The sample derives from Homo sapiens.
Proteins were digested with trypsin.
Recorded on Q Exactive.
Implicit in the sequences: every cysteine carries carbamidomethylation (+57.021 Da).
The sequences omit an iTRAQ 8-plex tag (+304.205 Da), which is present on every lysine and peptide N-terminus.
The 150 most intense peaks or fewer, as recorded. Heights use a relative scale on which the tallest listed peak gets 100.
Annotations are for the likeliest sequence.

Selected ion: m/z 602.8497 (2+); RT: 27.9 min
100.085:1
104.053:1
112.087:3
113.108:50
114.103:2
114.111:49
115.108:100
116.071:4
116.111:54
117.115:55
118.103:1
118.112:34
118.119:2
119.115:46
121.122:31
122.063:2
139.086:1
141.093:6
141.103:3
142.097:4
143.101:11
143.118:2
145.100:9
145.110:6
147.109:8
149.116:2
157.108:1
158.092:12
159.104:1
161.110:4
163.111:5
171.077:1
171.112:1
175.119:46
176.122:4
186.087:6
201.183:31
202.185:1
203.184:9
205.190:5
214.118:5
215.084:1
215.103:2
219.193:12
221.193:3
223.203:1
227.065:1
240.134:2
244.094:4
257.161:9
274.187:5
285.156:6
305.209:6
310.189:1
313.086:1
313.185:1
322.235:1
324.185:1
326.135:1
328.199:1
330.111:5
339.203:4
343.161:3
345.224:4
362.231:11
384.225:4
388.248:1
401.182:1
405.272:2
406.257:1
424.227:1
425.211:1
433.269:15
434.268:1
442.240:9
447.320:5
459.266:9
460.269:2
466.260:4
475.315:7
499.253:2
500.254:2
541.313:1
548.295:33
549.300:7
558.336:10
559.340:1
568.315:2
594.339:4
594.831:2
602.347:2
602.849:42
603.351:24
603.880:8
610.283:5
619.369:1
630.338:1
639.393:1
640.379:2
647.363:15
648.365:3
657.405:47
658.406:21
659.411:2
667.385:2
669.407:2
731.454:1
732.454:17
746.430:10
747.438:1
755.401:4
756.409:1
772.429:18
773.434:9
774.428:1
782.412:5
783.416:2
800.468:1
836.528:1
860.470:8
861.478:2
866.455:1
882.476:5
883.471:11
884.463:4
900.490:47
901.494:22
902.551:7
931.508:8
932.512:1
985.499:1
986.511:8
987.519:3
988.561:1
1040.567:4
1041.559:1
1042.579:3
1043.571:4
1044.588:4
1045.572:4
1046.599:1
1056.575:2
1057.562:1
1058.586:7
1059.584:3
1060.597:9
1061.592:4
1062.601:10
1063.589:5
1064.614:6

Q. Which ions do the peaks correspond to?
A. 112.09 [Imm-R-NH3]; 113.11 [reporter ion]; 114.10 [reporter ion]; 114.11 [reporter ion]; 115.11 [reporter ion]; 116.11 [reporter ion]; 117.12 [reporter ion]; 118.10 [reporter ion]; 118.11 [reporter ion]; 118.12 [reporter ion]; 119.12 [reporter ion]; 121.12 [reporter ion]; 143.12 [int(AV-CO)]; 157.11 [y1-H2O]; 158.09 [y1-NH3]; 171.11 [int(AV)]; 175.12 [y1]; 176.12 [y1 isotope]; 186.09 [int(NA)]; 214.12 [int(VN)]; 215.10 [int(DV)]; 257.16 [y2-NH3]; 274.19 [y2]; 285.16 [int(VNA)]; 305.21 [cleaved tag]; 313.19 [int(VVN)]; 328.20 [y3-NH3]; 345.22 [y3]; 384.23 [int(VVNA)]; 405.27 [a1]; 433.27 [b1]; 434.27 [b1 isotope]; 442.24 [y4-NH3]; 459.27 [y4]; 460.27 [y4 isotope]; 541.31 [y5-NH3]; 548.30 [b2]; 549.30 [b2 isotope]; 558.34 [y5]; 559.34 [y5 isotope]; 594.34 [precursor-NH3^2+]; 602.85 [precursor^2+]; 603.35 [precursor^2+ isotope]; 619.37 [a3]; 630.34 [b3-NH3]; 640.38 [y6-NH3]; 647.36 [b3]; 648.37 [b3 isotope]; 657.41 [y6]; 658.41 [y6 isotope]; 659.41 [y6 2nd isotope]; 746.43 [b4]; 747.44 [b4 isotope]; 755.40 [y7-NH3]; 756.41 [y7-NH3 isotope]; 772.43 [y7]; 773.43 [y7 isotope]; 860.47 [b5]; 861.48 [b5 isotope]; 931.51 [b6]; 932.51 [b6 isotope]

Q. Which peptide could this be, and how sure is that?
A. QDVVNAVR (prob. 99%)